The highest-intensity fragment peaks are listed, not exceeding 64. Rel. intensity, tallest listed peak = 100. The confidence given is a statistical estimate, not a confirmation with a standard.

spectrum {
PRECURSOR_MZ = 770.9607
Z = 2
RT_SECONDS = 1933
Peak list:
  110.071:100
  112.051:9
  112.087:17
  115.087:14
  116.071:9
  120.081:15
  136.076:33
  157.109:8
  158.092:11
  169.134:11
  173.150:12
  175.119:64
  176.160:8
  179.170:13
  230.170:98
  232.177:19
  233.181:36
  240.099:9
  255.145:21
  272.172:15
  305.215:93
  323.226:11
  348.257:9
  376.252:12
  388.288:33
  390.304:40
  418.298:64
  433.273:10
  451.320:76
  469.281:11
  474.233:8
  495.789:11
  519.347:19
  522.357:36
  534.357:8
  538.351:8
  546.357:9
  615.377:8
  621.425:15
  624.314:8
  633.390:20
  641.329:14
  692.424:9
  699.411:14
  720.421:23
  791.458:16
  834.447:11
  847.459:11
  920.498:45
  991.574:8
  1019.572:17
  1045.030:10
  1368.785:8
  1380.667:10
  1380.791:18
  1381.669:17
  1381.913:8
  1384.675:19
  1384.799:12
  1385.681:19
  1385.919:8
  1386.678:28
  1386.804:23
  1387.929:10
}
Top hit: [+304.2071]-LTNSAEVAK[+304.2071] 99%
Monoisotopic mass: 1539.9118 Da
From protein: Heat shock 70 kDa protein 14 (HSPA14, Q0VDF9)
Measured neutral mass: 1539.907 Da
Peak assignments: tag ion = 305.215; a1 = 390.304; b1 = 418.298; y1 = 451.320; b2 = 519.347; y2 = 522.357; b3-18 = 615.377; y3 = 621.425; b3 = 633.390; a4 = 692.424; b4 = 720.421; b5 = 791.458; b6 = 920.498; a7 = 991.574; b7 = 1019.572

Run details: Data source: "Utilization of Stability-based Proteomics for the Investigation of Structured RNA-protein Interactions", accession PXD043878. The sample is from Homo sapiens. The sample: strain: LNCaP; material: nuclear lysate. The proteins had been digested by trypsin. How were the spectra acquired? On Orbitrap Exploris 480, using HCD.